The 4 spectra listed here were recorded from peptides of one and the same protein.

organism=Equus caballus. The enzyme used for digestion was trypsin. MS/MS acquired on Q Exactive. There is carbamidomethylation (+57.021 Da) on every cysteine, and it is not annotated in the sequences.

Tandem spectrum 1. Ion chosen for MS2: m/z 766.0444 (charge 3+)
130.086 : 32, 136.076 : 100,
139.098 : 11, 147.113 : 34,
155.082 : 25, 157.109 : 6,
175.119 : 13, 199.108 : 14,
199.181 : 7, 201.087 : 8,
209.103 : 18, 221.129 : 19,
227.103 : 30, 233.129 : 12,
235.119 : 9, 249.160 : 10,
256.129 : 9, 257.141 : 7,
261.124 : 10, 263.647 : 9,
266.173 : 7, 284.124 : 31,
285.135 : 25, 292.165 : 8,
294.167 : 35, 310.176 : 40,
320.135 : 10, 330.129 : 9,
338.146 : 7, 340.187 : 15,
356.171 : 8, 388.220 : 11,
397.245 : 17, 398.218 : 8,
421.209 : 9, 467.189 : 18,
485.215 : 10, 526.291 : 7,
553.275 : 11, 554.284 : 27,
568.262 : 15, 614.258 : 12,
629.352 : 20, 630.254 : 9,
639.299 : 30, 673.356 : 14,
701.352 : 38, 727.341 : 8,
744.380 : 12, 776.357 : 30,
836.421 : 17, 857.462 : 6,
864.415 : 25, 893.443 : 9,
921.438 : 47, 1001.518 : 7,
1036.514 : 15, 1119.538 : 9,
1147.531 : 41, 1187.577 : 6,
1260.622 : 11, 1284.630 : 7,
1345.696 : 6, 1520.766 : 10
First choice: RHPYFYGPELLFHAEEYK (prob. 99%)
Peaks accounted for:
130.086 : 32 y1-NH3, 136.076 : 100 imm Y,
139.098 : 11 ?, 147.113 : 34 y1,
155.082 : 25 internal GP, 157.109 : 6 ?,
175.119 : 13 ?, 199.108 : 14 internal PE-CO,
199.181 : 7 ?, 201.087 : 8 internal AE,
209.103 : 18 internal HA, 221.129 : 19 ?,
227.103 : 30 internal PE, 233.129 : 12 internal PY-CO,
235.119 : 9 internal HP, 249.160 : 10 ?,
256.129 : 9 ?, 257.141 : 7 internal FH-CO,
261.124 : 10 internal PY, 263.647 : 9 ?,
266.173 : 7 a2, 284.124 : 31 internal GPE,
285.135 : 25 internal FH, 292.165 : 8 y2-H2O,
294.167 : 35 b2, 310.176 : 40 y2,
320.135 : 10 internal HAE-H2O, 330.129 : 9 internal AEE,
338.146 : 7 internal HAE, 340.187 : 15 internal PEL,
356.171 : 8 internal FHA, 388.220 : 11 ?,
397.245 : 17 ?, 398.218 : 8 internal LFH,
421.209 : 9 y3-H2O, 467.189 : 18 internal HAEE,
485.215 : 10 internal FHAE, 526.291 : 7 a4,
553.275 : 11 ?, 554.284 : 27 b4,
568.262 : 15 y4, 614.258 : 12 ?,
629.352 : 20 ?, 630.254 : 9 ?,
639.299 : 30 y5, 673.356 : 14 a5,
701.352 : 38 b5, 727.341 : 8 ?,
744.380 : 12 ?, 776.357 : 30 y6,
836.421 : 17 a6, 857.462 : 6 ?,
864.415 : 25 b6, 893.443 : 9 a7,
921.438 : 47 b7, 1001.518 : 7 ?,
1036.514 : 15 y8, 1119.538 : 9 a9,
1147.531 : 41 b9, 1187.577 : 6 ?,
1260.622 : 11 b10, 1284.630 : 7 ?,
1345.696 : 6 ?, 1520.766 : 10 b12

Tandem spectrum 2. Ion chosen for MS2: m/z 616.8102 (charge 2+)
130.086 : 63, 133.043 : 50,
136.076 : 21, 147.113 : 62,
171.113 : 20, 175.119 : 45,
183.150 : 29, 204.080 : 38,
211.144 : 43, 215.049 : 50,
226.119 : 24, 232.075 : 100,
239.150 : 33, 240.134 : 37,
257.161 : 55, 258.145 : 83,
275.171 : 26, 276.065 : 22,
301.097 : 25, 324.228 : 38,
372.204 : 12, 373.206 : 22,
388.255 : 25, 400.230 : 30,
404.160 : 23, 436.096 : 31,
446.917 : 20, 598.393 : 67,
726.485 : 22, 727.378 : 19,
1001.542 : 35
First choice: ACCDKPLLQK (prob. 99%)
Peaks accounted for:
130.086 : 63 y1-NH3, 133.043 : 50 imm C(cam),
136.076 : 21 ?, 147.113 : 62 y1,
171.113 : 20 ?, 175.119 : 45 ?,
183.150 : 29 internal PL-CO, 204.080 : 38 a2,
211.144 : 43 internal PL, 215.049 : 50 ?,
226.119 : 24 ?, 232.075 : 100 b2,
239.150 : 33 ?, 240.134 : 37 ?,
257.161 : 55 y2-H2O, 258.145 : 83 y2-NH3,
275.171 : 26 y2, 276.065 : 22 internal CD,
301.097 : 25 ?, 324.228 : 38 internal PLL,
372.204 : 12 ?, 373.206 : 22 ?,
388.255 : 25 y3, 400.230 : 30 ?,
404.160 : 23 internal CDK, 436.096 : 31 internal CCD,
446.917 : 20 ?, 598.393 : 67 y5,
726.485 : 22 y6, 727.378 : 19 ?,
1001.542 : 35 y8

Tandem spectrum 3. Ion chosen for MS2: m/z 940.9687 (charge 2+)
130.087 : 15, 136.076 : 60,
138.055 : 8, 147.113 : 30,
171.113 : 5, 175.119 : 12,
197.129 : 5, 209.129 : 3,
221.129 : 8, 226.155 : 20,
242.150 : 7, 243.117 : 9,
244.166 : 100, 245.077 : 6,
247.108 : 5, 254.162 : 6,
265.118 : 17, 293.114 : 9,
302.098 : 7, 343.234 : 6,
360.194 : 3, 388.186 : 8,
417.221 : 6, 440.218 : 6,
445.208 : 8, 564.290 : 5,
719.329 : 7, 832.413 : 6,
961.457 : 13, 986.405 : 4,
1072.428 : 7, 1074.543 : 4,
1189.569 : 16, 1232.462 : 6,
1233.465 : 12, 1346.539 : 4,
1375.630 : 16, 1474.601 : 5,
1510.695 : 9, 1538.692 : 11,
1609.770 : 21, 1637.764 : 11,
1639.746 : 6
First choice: RPCFSALELDEGYVPK (prob. 99%)
Peaks accounted for:
130.087 : 15 y1-NH3, 136.076 : 60 imm Y,
138.055 : 8 ?, 147.113 : 30 y1,
171.113 : 5 ?, 175.119 : 12 ?,
197.129 : 5 internal VP, 209.129 : 3 ?,
221.129 : 8 ?, 226.155 : 20 y2-H2O,
242.150 : 7 ?, 243.117 : 9 ?,
244.166 : 100 y2, 245.077 : 6 internal DE,
247.108 : 5 ?, 254.162 : 6 b2,
265.118 : 17 ?, 293.114 : 9 ?,
302.098 : 7 internal DEG, 343.234 : 6 y3,
360.194 : 3 internal YVP, 388.186 : 8 ?,
417.221 : 6 ?, 440.218 : 6 ?,
445.208 : 8 ?, 564.290 : 5 ?,
719.329 : 7 b6, 832.413 : 6 b7,
961.457 : 13 b8, 986.405 : 4 ?,
1072.428 : 7 ?, 1074.543 : 4 b9,
1189.569 : 16 b10, 1232.462 : 6 ?,
1233.465 : 12 ?, 1346.539 : 4 ?,
1375.630 : 16 b12, 1474.601 : 5 ?,
1510.695 : 9 a13, 1538.692 : 11 b13,
1609.770 : 21 y14-H2O, 1637.764 : 11 b14,
1639.746 : 6 ?
Apparently also in the isolation window: EYLGAICSCTCFGGQR (2+, m/z 939.90): y1 175.119, b2 293.114, y4 417.221, y5 564.290, y9 1072.428, y10 1232.462

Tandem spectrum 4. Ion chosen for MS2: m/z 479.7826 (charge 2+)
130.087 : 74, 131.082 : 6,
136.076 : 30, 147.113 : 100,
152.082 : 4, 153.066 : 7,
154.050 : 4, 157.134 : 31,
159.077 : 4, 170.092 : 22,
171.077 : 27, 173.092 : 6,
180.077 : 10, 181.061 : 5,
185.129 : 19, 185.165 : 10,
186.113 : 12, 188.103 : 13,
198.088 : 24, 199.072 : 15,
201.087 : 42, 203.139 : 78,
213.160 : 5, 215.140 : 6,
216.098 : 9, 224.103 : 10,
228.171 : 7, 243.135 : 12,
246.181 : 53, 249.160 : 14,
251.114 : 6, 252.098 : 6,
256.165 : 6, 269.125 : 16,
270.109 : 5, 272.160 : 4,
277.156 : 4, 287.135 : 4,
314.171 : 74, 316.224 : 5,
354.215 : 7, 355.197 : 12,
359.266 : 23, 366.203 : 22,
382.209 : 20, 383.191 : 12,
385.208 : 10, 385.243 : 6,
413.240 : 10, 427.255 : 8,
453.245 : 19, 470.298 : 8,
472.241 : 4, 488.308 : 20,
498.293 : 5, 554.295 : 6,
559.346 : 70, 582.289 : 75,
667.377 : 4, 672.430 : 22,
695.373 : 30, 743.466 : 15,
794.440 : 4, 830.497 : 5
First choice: QSALAELVK (prob. 99%)
Peaks accounted for:
130.087 : 74 y1-NH3, 131.082 : 6 internal SA-CO,
136.076 : 30 ?, 147.113 : 100 y1,
152.082 : 4 ?, 153.066 : 7 ?,
154.050 : 4 ?, 157.134 : 31 internal AL-CO,
159.077 : 4 internal SA, 170.092 : 22 ?,
171.077 : 27 ?, 173.092 : 6 internal AE-CO,
180.077 : 10 ?, 181.061 : 5 ?,
185.129 : 19 internal AL, 185.165 : 10 internal LV-CO,
186.113 : 12 ?, 188.103 : 13 a2,
198.088 : 24 b2-H2O, 199.072 : 15 b2-NH3,
201.087 : 42 internal AE, 203.139 : 78 ?,
213.160 : 5 internal LV, 215.140 : 6 internal EL-CO,
216.098 : 9 b2, 224.103 : 10 ?,
228.171 : 7 y2-H2O, 243.135 : 12 internal EL,
246.181 : 53 y2, 249.160 : 14 ?,
251.114 : 6 ?, 252.098 : 6 ?,
256.165 : 6 internal ALA, 269.125 : 16 b3-H2O,
270.109 : 5 b3-NH3, 272.160 : 4 internal SAL,
277.156 : 4 ?, 287.135 : 4 b3,
314.171 : 74 internal LAE, 316.224 : 5 ?,
354.215 : 7 ?, 355.197 : 12 ?,
359.266 : 23 y3, 366.203 : 22 ?,
382.209 : 20 b4-H2O, 383.191 : 12 b4-NH3,
385.208 : 10 internal ALAE, 385.243 : 6 ?,
413.240 : 10 internal AELV, 427.255 : 8 internal LAEL,
453.245 : 19 b5-H2O, 470.298 : 8 y4-H2O,
472.241 : 4 ?, 488.308 : 20 y4,
498.293 : 5 ?, 554.295 : 6 ?,
559.346 : 70 y5, 582.289 : 75 b6-H2O,
667.377 : 4 ?, 672.430 : 22 y6,
695.373 : 30 b7-H2O, 743.466 : 15 y7,
794.440 : 4 b8-H2O, 830.497 : 5 y8

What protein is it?
Albumin (ALB, P35747).

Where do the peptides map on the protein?
RHPYFYGPELLFHAEEYK (168-185), ACCDKPLLQK (300-309), RPCFSALELDEGYVPK (508-523), QSALAELVK (549-557).

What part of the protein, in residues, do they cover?
The peptides cover 53 of the 607 residues, i.e. 9%.